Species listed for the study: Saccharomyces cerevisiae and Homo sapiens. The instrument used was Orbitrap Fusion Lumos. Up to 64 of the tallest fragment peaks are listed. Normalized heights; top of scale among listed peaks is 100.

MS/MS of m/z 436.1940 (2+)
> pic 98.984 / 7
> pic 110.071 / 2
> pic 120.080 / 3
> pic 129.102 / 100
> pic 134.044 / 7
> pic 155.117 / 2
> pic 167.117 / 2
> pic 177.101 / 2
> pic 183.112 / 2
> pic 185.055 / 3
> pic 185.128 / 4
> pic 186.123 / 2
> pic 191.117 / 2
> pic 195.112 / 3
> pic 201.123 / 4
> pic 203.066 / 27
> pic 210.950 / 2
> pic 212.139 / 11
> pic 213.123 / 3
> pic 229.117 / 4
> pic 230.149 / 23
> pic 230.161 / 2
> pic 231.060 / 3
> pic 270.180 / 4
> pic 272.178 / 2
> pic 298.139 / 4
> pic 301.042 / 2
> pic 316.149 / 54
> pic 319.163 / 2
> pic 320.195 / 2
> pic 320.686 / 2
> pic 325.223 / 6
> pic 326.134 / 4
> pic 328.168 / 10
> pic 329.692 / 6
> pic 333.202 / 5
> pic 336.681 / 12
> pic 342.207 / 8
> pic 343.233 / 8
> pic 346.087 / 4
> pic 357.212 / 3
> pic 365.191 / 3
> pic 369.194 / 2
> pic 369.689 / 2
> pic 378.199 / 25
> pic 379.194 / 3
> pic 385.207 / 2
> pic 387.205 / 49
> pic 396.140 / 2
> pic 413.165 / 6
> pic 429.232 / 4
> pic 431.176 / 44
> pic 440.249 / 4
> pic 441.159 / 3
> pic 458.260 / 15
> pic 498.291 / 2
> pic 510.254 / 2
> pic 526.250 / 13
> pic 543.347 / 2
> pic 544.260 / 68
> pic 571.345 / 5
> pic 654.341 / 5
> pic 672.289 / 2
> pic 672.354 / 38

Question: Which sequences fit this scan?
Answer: TKLDIS(ph)D
Reliability: 99%
Runners-up: n/a

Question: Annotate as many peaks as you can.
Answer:
mz,ion
544.260,y5-H3PO4
316.149,y3-H3PO4
387.205,precursor-H3PO4++
431.176,y4-H3PO4
672.354,y6-H3PO4
203.066,y2-H3PO4
230.149,b2
458.260,b4
336.681,y6-H3PO4++
212.139,b2-H2O
343.233,b3
342.207,internal-LDI
134.044,y1
325.223,b3-H2O
571.345,b5
229.117,internal-LD
440.249,b4-H2O
201.123,internal-LD-CO
357.212,internal-KLD
213.123,b2-NH3
301.042,y2
320.686,b6-H3PO4++
543.347,a5